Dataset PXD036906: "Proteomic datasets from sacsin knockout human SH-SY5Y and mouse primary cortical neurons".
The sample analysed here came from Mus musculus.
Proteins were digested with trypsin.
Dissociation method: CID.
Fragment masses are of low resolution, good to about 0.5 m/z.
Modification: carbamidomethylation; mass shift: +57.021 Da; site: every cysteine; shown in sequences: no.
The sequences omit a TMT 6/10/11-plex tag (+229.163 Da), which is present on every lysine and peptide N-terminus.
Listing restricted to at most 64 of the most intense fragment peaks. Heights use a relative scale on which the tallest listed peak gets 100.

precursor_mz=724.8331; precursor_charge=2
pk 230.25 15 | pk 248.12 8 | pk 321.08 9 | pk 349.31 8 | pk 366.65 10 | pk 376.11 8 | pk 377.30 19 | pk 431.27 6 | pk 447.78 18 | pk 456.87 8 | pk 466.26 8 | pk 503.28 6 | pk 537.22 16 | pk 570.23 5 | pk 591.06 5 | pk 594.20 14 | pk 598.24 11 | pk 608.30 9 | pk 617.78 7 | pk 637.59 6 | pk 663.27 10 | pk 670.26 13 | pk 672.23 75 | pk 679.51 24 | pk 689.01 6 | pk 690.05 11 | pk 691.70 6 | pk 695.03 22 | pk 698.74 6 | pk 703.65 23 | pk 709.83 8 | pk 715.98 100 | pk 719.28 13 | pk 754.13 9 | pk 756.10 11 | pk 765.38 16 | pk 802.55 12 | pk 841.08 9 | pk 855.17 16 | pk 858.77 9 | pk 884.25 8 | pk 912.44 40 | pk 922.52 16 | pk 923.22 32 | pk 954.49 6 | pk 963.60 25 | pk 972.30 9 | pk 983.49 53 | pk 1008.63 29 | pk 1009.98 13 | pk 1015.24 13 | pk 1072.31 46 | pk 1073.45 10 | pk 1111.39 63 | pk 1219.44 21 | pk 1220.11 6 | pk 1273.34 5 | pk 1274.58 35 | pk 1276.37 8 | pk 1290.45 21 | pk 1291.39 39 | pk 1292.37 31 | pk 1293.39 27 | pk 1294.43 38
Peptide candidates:
1. FGCCSAAQYR - firm, 99%
Mods: only the fixed ones
Chemical formula: C58[13C]4H94N17[15N]O18S2
Calculated mass: 1447.6539 Da
Precursor error: -1.6 ppm
Share of listed intensity explained: 40%
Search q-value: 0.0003
Precursor neutral mass: 1447.652 Da
Fragment annotation: y3 = 466.26, y4 = 537.22, y5 = 608.30, y7 = 855.17, y8 = 1015.24, y9 = 1072.31, b1 = 377.30, b3 = 594.20, b4 = 754.13, b6 = 912.44, b7 = 983.49, b8 = 1111.39, b9 = 1274.58, y2-NH3 = 321.08, a1 = 349.31, a6 = 884.25, prec-H2O++ = 715.98, y9 iso1 = 1073.45